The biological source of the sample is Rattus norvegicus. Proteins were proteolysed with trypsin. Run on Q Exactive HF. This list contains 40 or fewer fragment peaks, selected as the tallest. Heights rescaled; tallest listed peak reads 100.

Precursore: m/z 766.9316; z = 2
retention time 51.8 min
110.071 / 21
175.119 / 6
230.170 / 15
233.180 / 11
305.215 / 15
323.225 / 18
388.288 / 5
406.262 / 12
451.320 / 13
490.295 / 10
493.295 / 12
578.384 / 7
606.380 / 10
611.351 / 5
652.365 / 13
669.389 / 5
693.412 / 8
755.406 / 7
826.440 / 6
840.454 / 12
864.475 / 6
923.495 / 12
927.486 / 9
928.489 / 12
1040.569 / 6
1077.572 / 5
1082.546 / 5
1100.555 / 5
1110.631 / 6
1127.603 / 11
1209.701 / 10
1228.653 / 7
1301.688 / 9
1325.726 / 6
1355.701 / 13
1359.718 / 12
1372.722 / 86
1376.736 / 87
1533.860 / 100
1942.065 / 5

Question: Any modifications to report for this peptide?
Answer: Yes, this peptide carries a TMTpro tag on the N-terminus, dioxidation on W7 and a TMTpro tag on K8.

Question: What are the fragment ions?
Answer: intact tag 305.215, y1 451.320, y2-NH3 652.365, b1 406.262, b2 493.295, y4 840.454, y7 1127.603, b3 606.380, y5 927.486, b4 693.412, a3 578.384, b6 864.475, y6 1040.569, y2 669.389, b7 1082.546

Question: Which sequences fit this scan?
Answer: [TMTpro]-TSISGNW[Dioxidation]K[TMTpro], highly likely, 90%

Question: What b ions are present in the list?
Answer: b1, b2, b3, b4, b6 and b7.

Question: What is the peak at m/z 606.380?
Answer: m/z 606.380 is identified as b3, representing the first 3 residues (TSI), charge 1+.